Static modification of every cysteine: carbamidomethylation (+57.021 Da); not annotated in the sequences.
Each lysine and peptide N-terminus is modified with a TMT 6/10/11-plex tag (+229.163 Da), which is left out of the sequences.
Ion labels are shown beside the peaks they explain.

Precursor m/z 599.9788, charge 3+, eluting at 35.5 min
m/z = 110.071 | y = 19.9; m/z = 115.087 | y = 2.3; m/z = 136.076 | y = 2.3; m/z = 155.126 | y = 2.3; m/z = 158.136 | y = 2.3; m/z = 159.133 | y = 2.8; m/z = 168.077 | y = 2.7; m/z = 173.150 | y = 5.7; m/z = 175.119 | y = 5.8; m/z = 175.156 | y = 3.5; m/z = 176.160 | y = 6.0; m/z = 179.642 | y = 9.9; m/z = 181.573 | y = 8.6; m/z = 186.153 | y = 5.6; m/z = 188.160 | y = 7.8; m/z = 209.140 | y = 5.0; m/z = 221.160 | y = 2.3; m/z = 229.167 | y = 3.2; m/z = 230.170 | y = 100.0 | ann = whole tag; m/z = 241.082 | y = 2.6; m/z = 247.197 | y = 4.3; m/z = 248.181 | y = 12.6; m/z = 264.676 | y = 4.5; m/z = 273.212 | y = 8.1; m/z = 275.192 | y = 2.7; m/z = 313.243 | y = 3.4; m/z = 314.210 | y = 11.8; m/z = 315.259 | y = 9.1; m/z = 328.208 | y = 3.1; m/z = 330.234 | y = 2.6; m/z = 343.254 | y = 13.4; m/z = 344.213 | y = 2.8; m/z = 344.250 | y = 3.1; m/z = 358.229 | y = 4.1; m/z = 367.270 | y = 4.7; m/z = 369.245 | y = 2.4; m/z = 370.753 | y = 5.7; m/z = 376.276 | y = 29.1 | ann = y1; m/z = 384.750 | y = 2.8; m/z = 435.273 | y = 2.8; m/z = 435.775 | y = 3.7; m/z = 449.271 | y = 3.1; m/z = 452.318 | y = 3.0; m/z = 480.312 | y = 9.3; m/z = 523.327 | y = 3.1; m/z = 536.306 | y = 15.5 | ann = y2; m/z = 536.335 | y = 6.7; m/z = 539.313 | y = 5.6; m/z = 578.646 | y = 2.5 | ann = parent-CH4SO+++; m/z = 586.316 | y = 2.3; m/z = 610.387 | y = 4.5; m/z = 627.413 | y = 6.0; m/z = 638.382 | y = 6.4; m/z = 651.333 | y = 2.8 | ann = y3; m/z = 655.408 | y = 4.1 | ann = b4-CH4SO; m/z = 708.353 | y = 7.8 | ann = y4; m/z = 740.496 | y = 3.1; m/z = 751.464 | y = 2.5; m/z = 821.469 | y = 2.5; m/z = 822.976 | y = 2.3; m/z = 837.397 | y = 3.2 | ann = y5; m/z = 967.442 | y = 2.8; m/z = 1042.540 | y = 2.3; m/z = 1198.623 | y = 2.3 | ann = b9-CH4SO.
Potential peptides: {"RM(ox)SVIEEGDCK": "90%"}
Elemental formula: C68[13C]8H130N18[15N]2O25S2 | Theoretical neutral mass: 1796.9167 Da | Error: -1.2 ppm | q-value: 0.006 | Species: Mus musculus | Neutral mass: 1796.915 Da | Stretches of unproven order: R1-E6

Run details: Biological source: Mus musculus. Recorded for this sample: strain: C57BL/6J background; material: hippocampus; time: postnatal day 20; extract: total proteome (phospho-enrichment flow-through), high-pH reversed-phase fraction; tmt mix: 5 control and 5 Ndr1/2 double knockout hippocampi; fraction: high-pH fraction 4. Proteolysis: trypsin. Acquisition details: instrument Orbitrap Eclipse, fragmentation HCD.